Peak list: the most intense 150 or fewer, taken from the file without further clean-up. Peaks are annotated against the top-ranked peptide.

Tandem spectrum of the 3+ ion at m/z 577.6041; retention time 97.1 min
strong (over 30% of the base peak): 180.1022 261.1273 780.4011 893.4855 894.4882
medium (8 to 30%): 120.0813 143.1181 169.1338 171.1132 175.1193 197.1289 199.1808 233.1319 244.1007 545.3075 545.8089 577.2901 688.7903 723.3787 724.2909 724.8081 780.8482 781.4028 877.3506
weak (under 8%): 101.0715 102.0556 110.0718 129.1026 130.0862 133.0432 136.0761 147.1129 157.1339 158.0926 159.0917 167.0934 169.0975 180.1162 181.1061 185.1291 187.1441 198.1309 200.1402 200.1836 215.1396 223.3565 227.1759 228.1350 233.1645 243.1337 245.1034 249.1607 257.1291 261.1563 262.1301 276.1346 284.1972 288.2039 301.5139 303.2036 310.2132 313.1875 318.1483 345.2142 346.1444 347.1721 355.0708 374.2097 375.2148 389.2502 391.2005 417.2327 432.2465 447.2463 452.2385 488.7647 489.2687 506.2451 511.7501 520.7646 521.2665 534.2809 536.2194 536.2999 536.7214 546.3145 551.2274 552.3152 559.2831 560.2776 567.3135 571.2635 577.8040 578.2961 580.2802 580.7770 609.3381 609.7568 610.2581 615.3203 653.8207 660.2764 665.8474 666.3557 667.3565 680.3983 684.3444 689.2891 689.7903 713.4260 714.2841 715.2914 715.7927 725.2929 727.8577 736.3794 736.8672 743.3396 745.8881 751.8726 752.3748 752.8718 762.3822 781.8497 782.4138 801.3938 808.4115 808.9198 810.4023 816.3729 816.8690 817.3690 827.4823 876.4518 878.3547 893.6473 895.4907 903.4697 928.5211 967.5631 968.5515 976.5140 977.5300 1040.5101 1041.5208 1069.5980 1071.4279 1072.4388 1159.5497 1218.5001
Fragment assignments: 175.1193 -> y1 +R, 551.2274 -> y4 +SC[Carbamidomethyl]E, 714.2841 -> y5 +Y, 877.3506 -> y6 +Y, 1071.4279 -> y7 +H[Carbamidomethyl], 536.2194 -> y7++, 1218.5001 -> y8 +F, 609.7568 -> y8++, 660.2764 -> y9++ +T, 688.7903 -> y10++ +G, 780.8482 -> y12++ +LA, 816.3729 -> y13++ +A, 171.1132 -> b2 +VA, 284.1972 -> b3 +L, 158.0926 -> y1-NH3, 143.1181 -> a2, 102.0556 -> immonium E, 110.0718 -> immonium H, 120.0813 -> immonium F, 133.0432 -> immonium C(cam), 136.0761 -> immonium Y, 536.7214 -> y7++ 13C, 610.2581 -> y8++ 13C, 689.2891 -> y10++ 13C, 689.7903 -> y10++ 13C2, 715.2914 -> y5 13C, 816.8690 -> y13++ 13C, 817.3690 -> y13++ 13C2, 878.3547 -> y6 13C, 1072.4388 -> y7 13C
Plausible peptides: {"VALAGTFH[Carbamidomethyl]YYSC[Carbamidomethyl]ER": "75%"}
Measured neutral mass: 1729.790 Da

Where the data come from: The sample: organism: Gallus gallus; fraction: high-pH fraction 7. Proteins were proteolysed with trypsin. The mass spectrometer used was Q Exactive, with HCD as the fragmentation method.